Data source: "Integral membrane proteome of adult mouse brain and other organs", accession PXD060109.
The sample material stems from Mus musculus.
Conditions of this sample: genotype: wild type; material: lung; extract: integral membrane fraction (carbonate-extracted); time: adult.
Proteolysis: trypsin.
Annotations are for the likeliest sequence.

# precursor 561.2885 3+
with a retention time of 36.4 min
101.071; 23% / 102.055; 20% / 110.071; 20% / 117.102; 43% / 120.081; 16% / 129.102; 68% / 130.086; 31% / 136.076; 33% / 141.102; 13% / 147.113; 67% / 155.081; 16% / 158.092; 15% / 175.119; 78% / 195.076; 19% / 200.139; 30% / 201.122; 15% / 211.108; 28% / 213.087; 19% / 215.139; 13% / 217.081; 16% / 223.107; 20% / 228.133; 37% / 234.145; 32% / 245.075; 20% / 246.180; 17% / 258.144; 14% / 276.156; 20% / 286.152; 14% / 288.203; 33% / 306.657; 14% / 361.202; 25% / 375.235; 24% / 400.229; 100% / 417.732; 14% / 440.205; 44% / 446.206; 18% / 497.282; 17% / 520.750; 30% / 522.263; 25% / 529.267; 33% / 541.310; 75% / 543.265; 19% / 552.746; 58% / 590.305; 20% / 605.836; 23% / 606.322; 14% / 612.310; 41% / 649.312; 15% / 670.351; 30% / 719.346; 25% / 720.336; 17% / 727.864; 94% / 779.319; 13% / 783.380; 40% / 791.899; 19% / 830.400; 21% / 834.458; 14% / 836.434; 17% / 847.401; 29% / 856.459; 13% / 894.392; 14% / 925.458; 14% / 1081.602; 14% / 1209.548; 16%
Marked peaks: y(1)+ (147.11); y(2)+ (246.18); y(10)+ (1081.60); y(10)++ (541.31); y(11)++ (605.84); y(12)++ (670.35); y(13)++ (727.86); y(14)++ (791.90); b(2)+ (228.13); y(1)-H2O+ (129.10); y(1)-NH3+ (130.09); y(13)-NH3++ (719.35); y(14)-NH3++ (783.38); b(2)-NH3+ (211.11); a(2)+ (200.14); immonium Q (101.07); immonium E (102.06)
Top candidate: VQDEEPQRPTGAQVK
ID confidence: 99%
Modifications: none
Mass error: +0.3 ppm
Backbone bonds with an ion: 7 of 14
Protein: Actin filament-associated protein 1-like 1 (Afap1l1, Q8BZI0)
Residues: 565-579
Order not fixed by the main ion series: P6-Q13